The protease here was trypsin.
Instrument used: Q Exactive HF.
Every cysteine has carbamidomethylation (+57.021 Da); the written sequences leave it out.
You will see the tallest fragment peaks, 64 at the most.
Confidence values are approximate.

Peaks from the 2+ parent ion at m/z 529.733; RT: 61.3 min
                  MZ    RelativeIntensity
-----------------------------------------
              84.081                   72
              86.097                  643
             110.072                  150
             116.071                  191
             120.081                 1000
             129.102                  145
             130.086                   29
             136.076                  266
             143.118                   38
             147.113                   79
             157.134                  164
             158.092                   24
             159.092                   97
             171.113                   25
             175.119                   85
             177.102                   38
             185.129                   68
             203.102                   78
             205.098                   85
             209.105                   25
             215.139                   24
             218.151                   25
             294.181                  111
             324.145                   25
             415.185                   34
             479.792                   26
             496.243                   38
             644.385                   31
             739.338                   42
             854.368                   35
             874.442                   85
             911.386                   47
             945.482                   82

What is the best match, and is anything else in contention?
FGDGWSDFK
Match confidence: 99%

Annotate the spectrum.
m/z 147.113: y1
m/z 294.181: y2
m/z 496.243: y4
m/z 739.338: y6
m/z 854.368: y7
m/z 911.386: y8
m/z 205.098: b2
m/z 129.102: y1-H2O
m/z 130.086: y1-NH3
m/z 177.102: a2
m/z 84.081: Imm-K-NH3
m/z 120.081: Imm-F
m/z 159.092: Imm-W
Apparently also in the isolation window: IADDIVAWR/2 at m/z 529.79, with y1 175.119, b2 185.129, b4 415.185, y5 644.385, y7 874.442, y8 945.482